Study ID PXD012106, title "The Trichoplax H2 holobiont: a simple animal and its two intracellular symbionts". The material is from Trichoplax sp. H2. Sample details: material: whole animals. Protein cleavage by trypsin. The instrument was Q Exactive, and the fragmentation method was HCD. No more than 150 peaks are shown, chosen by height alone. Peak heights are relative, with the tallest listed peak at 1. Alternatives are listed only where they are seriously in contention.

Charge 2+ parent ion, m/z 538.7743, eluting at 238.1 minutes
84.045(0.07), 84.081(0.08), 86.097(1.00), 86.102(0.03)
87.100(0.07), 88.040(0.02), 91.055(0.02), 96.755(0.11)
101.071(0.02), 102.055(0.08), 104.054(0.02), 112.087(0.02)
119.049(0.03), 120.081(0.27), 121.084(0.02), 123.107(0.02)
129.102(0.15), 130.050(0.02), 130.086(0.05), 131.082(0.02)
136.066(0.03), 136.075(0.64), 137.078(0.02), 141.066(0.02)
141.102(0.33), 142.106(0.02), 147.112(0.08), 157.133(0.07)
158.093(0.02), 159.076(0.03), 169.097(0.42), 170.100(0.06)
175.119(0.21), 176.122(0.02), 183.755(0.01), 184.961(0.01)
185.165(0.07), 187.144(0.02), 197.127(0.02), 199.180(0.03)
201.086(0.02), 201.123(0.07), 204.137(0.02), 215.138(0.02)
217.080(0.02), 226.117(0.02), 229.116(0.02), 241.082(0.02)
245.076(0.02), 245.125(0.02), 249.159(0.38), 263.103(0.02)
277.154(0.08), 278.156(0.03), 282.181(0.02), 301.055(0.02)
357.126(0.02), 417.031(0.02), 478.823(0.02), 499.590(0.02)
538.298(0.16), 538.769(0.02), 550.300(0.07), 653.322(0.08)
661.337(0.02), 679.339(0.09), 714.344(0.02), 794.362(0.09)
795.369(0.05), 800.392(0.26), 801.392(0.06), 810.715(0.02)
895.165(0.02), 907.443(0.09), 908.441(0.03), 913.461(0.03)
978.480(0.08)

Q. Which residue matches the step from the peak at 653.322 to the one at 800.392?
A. The separation is 147.070, consistent with phenylalanine (F) at residue mass 147.068.

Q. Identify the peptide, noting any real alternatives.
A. YLFDYLSR
Posterior probability: 0.90

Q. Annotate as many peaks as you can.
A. y1 = 175.119; y5 = 653.322; y6 = 800.392; b2 = 277.154; y1-17 = 158.093; y2-17 = 245.125; a2 = 249.159; precursor^2 = 538.769; int LS = 201.123; int FD = 263.103; Imm-L/I = 86.097; Imm-D = 88.040; Imm-R-17 = 112.087; Imm-F = 120.081; Imm-Y = 136.075; Imm-L/I isotope = 87.100; Imm-F isotope = 121.084; Imm-Y isotope = 137.078; y1 isotope = 176.122; b2 isotope = 278.156; y6 isotope = 801.392

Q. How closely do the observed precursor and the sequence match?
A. The error is +0.2 ppm, given a calculated m/z of 538.7742.

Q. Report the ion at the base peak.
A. m/z: 86.097 | Ion: Imm-L/I | Description: the immonium ion of leucine or isoleucine